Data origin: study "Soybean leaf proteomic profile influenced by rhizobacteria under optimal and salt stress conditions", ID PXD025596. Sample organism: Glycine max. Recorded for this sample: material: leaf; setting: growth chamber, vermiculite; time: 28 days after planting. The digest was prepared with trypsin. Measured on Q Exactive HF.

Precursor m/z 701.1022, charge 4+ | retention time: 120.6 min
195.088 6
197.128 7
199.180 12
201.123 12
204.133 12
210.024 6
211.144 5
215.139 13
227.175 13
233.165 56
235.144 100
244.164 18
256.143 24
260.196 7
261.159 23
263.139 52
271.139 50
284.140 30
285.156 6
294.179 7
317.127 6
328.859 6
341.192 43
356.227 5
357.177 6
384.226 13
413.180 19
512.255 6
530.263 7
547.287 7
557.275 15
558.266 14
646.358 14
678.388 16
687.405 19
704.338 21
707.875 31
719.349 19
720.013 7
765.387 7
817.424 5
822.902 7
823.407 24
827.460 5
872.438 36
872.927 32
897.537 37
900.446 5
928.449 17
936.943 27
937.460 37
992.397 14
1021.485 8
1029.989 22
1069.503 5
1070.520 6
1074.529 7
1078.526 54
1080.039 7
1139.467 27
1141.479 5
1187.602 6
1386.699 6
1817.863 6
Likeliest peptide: VYVGNLPWEVDDARLEQIFSEHGK
Chance of being right: 0.99
Theoretical neutral mass: 2800.3820 Da; Precursor mass error: -0.8 ppm; Explained intensity: 65%; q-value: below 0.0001; Stretches of unproven order: V1-Y2, V3-L6, A13-R14, E16-Q17, S20-E21, G23-K24
Fragment ions:
195.09 internal HG
204.13 y2
211.14 internal LP
233.17 internal IF-CO
235.14 a2
256.14 internal PW-CO
261.16 internal IF
263.14 b2
271.14 internal VGN
284.14 internal PW
285.16 internal GNL
341.19 y3
384.23 internal VGNL
413.18 internal PWE
557.28 y5
646.36 b6
704.34 y6
707.88 y12++
719.35 y18+++
765.39 y13++
817.42 y7
822.90 y14++
872.44 y15++
928.45 y8-NH3
936.94 y16++
1021.49 y17-NH3++
1029.99 y17++
1069.50 y18-H2O++
1074.53 y9
1078.53 y18++
1187.60 y10